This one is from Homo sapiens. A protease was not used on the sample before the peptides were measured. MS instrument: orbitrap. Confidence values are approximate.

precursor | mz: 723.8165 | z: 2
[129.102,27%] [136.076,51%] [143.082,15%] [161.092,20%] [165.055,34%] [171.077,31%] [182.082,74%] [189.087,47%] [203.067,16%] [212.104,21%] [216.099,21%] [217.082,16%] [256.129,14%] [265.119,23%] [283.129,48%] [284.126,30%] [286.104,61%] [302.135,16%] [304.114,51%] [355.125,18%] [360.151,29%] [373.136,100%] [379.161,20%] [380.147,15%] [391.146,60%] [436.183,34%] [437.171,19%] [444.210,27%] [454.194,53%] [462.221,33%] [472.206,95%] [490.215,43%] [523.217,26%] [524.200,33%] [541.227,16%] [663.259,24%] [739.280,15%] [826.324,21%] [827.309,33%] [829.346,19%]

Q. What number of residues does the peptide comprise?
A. Peptide length = 14 residues.

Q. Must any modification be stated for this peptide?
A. None.

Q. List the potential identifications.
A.
1. STDSVISSESGNTY (firm)

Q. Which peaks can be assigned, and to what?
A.
y1	182.082
y2	283.129
y4	454.194
y5	541.227
b2	189.087
b3	304.114
b4	391.146
b5	490.215
y2-H2O	265.119
y3-H2O	379.161
y3-NH3	380.147
y4-H2O	436.183
y4-NH3	437.171
y5-H2O	523.217
y5-NH3	524.200
y8-H2O	826.324
y8-NH3	827.309
b2-H2O	171.077
b3-H2O	286.104
b4-H2O	373.136
b5-H2O	472.206
a2	161.092
a5	462.221
int DS	203.067
int NT	216.099
int TD	217.082
int DSV-H2O	284.126
int DSV	302.135
int SGNT	360.151
imm(Y)	136.076